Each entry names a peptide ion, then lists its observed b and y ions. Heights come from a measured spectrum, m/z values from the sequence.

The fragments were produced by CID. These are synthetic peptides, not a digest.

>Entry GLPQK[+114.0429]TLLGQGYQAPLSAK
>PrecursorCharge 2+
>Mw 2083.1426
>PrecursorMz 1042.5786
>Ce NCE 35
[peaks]
1. 305.182 = 3 (y3)
2. 418.266 = 1 (y4)
3. 467.753 = 10 (y9²⁺)
4. 515.319 = 39 (y5)
5. 575.833 = 1 (b10²⁺)
6. 586.356 = 19 (y6)
7. 638.362 = 8 (b5)
8. 714.414 = 8 (y7)
9. 739.410 = 4 (b6)
10. 833.949 = 5 (b15²⁺)
11. 844.970 = 11 (y15²⁺)
12. 852.494 = 18 (b7)
13. 877.478 = 11 (y8)
14. 890.491 = 2 (b16²⁺)
15. 908.999 = 2 (y16²⁺)
16. 934.499 = 45 (y9)
17. 957.526 = 100 (y17²⁺)
18. 965.578 = 44 (b8)
19. 969.526 = 3 (b18²⁺)
20. 1014.068 = 2 (y18²⁺)
21. 1022.599 = 9 (b9)
22. 1062.558 = 10 (y10)
23. 1119.579 = 95 (y11)
24. 1150.658 = 18 (b10)
25. 1207.679 = 5 (b11)
26. 1232.663 = 33 (y12)
27. 1345.747 = 16 (y13)
28. 1370.743 = 9 (b12)
29. 1446.795 = 21 (y14)
30. 1498.801 = 13 (b13)
31. 1569.838 = 28 (b14)
32. 1688.933 = 3 (y15)
33. 1779.975 = 5 (b16)
34. 1867.007 = 1 (b17)

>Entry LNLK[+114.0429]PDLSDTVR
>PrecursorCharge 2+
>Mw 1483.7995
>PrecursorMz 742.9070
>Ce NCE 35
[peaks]
1. 228.134 = 3 (b2)
2. 341.218 = 4 (b3)
3. 375.235 = 2 (y3)
4. 490.262 = 1 (y4)
5. 498.280 = 2 (b8²⁺)
6. 572.801 = 10 (y9²⁺)
7. 577.294 = 3 (y5)
8. 583.356 = 31 (b4)
9. 629.344 = 15 (y10²⁺)
10. 686.365 = 6 (y11²⁺)
11. 690.378 = 6 (y6)
12. 902.458 = 100 (y8)
13. 908.520 = 2 (b7)
14. 1144.596 = 5 (y9)
15. 1257.680 = 1 (y10)

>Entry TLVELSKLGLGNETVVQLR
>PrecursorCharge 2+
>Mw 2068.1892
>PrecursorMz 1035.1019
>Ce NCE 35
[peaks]
1. 314.207 = 2 (b3)
2. 416.262 = 10 (y3)
3. 443.250 = 6 (b4)
4. 471.287 = 2 (b9²⁺)
5. 508.280 = 2 (y9²⁺)
6. 515.330 = 16 (y4)
7. 527.829 = 1 (b10²⁺)
8. 556.334 = 10 (b5)
9. 593.333 = 1 (y11²⁺)
10. 613.361 = 1 (b12²⁺)
11. 614.398 = 8 (y5)
12. 643.366 = 9 (b6)
13. 713.922 = 5 (y13²⁺)
14. 715.446 = 14 (y6)
15. 757.438 = 9 (y14²⁺)
16. 771.461 = 8 (b7)
17. 777.940 = 2 (b15²⁺)
18. 813.981 = 6 (y15²⁺)
19. 844.489 = 10 (y7)
20. 878.502 = 11 (y16²⁺)
21. 884.545 = 39 (b8)
22. 891.504 = 2 (b17²⁺)
23. 928.036 = 7 (y17²⁺)
24. 941.567 = 13 (b9)
25. 948.046 = 3 (b18²⁺)
26. 958.532 = 15 (y8)
27. 984.578 = 2 (y18²⁺)
28. 1015.553 = 62 (y9)
29. 1054.651 = 11 (b10)
30. 1111.672 = 5 (b11)
31. 1128.637 = 19 (y10)
32. 1185.659 = 100 (y11)
33. 1225.715 = 4 (b12)
34. 1298.743 = 61 (y12)
35. 1354.758 = 5 (b13)
36. 1426.838 = 10 (y13)
37. 1455.805 = 1 (b14)
38. 1513.870 = 15 (y14)
39. 1554.874 = 5 (b15)
40. 1626.954 = 1 (y15)
41. 1653.942 = 7 (b16)
42. 1755.996 = 2 (y16)
43. 1782.001 = 3 (b17)
44. 1895.085 = 3 (b18)